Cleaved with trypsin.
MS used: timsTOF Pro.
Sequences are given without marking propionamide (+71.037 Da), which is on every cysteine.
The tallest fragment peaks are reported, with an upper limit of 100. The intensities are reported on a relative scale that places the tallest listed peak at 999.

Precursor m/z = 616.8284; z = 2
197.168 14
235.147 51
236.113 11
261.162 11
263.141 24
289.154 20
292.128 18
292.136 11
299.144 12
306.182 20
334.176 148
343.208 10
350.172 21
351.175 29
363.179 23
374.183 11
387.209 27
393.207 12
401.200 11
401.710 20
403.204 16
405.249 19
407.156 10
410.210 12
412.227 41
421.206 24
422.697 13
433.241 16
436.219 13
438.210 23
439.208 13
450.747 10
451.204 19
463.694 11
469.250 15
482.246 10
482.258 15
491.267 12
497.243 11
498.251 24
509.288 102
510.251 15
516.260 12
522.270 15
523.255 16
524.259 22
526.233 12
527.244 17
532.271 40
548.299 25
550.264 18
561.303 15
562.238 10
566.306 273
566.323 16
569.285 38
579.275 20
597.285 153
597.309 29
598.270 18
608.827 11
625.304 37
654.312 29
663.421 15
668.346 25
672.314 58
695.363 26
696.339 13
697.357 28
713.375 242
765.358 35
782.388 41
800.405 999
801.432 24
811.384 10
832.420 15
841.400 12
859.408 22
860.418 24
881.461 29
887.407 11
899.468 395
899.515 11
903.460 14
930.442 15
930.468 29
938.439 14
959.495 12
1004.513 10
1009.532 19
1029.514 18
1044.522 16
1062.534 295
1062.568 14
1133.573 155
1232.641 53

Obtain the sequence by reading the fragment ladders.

The precursor has m/z 616.8284 and charge 2+, which gives a neutral mass of 1231.642 Da.

y series, C-terminal end first, starting from the mass of water plus a proton (19.018):
y ion 412.227: +393.209 = a gap that this step does not resolve
y ion 509.288: +97.061 = P
y ion 566.306: +57.018 = G
y ion 713.375: +147.069 = F
y ion 800.405: +87.030 = S
y ion 899.468: +99.063 = V
y ion 1062.534: +163.066 = Y
y ion 1133.573: +71.039 = A
Going from the last y ion to the whole peptide (MH+): 99.08 = V

b ions: N-terminus first, starting mass one proton (1.007):
b ion 334.176: +333.169 = a gap that this step does not resolve
b ion 433.241: +99.065 = V
b ion 1029.514: +596.273 = a gap that this step does not resolve
Final b -> MH+ less water: 185.12 = a gap that may be G + K (this step gives no order)

The complement of y 412.227 lies 208.08 from b 1029.514: a gap that may be A + H (this step gives no order)

The steps fix VAYVSFGP(208.08 Da)(185.12 Da), where a mass stands for residues that they leave open.

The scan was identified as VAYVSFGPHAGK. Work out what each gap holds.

208.08: HA, 208.096 by calculation
185.12: GK, 185.116 by calculation
Total: 1231.635 Da calculated, 1231.642 Da from the precursor.

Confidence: confident, 99%
Marked peaks:
263.141,int YV
292.128,int SFG
306.182,a3
334.176,b3
350.172,int YVS
363.179,int GPHA
405.249,a4
412.227,y4
421.206,int AYVS
433.241,b4
439.208,int FGPH
509.288,y5
523.255,y10-NH3²⁺
566.306,y6
696.339,y7-NH3
713.375,y7
782.388,y8-H2O
800.405,y8
881.461,y9-H2O
899.468,y9
1029.514,b10
1044.522,y10-H2O
1062.534,y10
1133.573,y11
1232.641,prec